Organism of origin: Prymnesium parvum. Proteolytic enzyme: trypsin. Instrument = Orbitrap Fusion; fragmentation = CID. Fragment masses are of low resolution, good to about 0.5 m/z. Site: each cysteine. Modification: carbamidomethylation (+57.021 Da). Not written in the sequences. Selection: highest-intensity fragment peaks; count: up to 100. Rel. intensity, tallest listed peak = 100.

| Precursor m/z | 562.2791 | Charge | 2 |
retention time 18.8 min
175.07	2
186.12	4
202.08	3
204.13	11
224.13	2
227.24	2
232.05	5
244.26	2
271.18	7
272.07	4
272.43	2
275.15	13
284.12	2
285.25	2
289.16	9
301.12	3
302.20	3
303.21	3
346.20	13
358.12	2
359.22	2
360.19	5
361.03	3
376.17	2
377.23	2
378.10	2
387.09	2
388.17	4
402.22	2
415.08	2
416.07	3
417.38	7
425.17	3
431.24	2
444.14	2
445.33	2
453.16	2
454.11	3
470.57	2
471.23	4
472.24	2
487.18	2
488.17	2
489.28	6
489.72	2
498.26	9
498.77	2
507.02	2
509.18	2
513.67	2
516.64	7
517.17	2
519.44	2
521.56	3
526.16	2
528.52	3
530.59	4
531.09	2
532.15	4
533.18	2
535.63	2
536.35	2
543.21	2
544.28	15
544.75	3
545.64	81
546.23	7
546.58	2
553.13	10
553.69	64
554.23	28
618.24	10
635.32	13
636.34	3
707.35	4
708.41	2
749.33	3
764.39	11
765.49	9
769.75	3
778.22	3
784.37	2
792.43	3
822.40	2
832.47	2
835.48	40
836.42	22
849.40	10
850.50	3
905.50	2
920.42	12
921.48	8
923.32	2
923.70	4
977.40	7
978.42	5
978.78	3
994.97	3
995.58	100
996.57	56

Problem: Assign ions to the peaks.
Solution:
ion	m/z
y2+	204.13
y3+	275.15
y4+	346.20
y7+	635.32
y8+	764.39
y9+	835.48
y10+	995.58
y10++	498.26
b2+	289.16
b3+	360.19
b6+	707.35
b8+	849.40
b9+	920.42
y2-H2O+	186.12
y7-NH3+	618.24
b2-H2O+	271.18
b4-H2O+	471.23
b5-NH3+	543.21
p-H2O++	553.69
p-NH3++	554.23
y7+ isotope	636.34
b6+ isotope	708.41
y9+ isotope	836.42
b8+ isotope	850.50
b9+ isotope	921.48
y10+ isotope	996.57

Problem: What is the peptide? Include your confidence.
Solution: KCAEAFAAAGK
Match confidence: almost certain
Next best: nothing close

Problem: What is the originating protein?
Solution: Glycerol-3-phosphate dehydrogenase [NAD(+)] (AB1Y20_005393, A0AB34J407), residues 292 to 302.

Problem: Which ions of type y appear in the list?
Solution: y2, y3, y4, y7, y8, y9 and y10.

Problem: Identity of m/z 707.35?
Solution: m/z 707.35 corresponds to b6+, i.e. the first 6 residues (KCAEAF), charge 1+.